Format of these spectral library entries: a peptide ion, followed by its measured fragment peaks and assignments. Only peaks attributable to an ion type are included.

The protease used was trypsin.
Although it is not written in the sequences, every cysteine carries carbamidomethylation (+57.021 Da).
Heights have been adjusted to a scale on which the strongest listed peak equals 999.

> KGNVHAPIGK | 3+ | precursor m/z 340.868
[129.103, 467][y1-H2O+] [186.127, 296][b2+] [199.127, 206][y4-NH3++] [204.136, 368][y2+]
[207.636, 365][y4++] [268.649, 398][b5++] [283.140, 338][b3-NH3+] [304.167, 302][b6++]
[317.218, 230][y3+] [335.191, 999][prec-NH3+++] [371.242, 197][a4+] [382.208, 365][b4-NH3+]
[399.237, 299][b4+] [446.761, 434][y9++] [508.298, 164][a5+] [519.273, 230][b5-NH3+]
[536.288, 263][b5+] [590.306, 394][b6-NH3+] [607.324, 371][b6+] [622.372, 173][y6+]
Estimated probability: 99%

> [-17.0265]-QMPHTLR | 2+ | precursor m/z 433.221
[175.122, 757][y1+] [389.252, 840][y3+] [508.292, 304][y4-H2O+] [526.309, 999][y4+]
[623.360, 530][y5+]
Estimated probability: 99%

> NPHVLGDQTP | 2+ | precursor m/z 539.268
[195.078, 175][b2-NH3+] [212.104, 175][b2+] [217.121, 419][y2+] [331.158, 999][b3-H2O+]
[332.138, 493][b3-NH3+] [349.161, 601][b3+] [431.197, 245][b4-NH3+] [447.270, 140][PHVL internal]
[448.238, 314][b4+] [716.338, 210][b7-NH3+] [861.406, 219][b8+] [962.466, 70][b9+]
Estimated probability: 99%

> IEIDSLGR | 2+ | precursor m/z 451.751
[102.057, 101][imm E] [175.121, 265][y1+] [203.066, 104][DS internal] [215.112, 194][y2-NH3+]
[215.139, 712][a2+] [229.118, 153][ID internal] [232.145, 111][y2+] [243.136, 520][b2+]
[316.152, 141][IDS internal] [345.223, 90][y3+] [373.170, 50][DSLG internal] [415.229, 60][y4-NH3+]
[432.253, 999][y4+] [529.281, 63][y5-H2O+] [547.294, 388][y5+] [643.350, 60][y6-NH3+]
[660.364, 927][y6+] [771.392, 131][y7-H2O+] [772.376, 20][y7-NH3+] [789.407, 164][y7+]
Estimated probability: 99%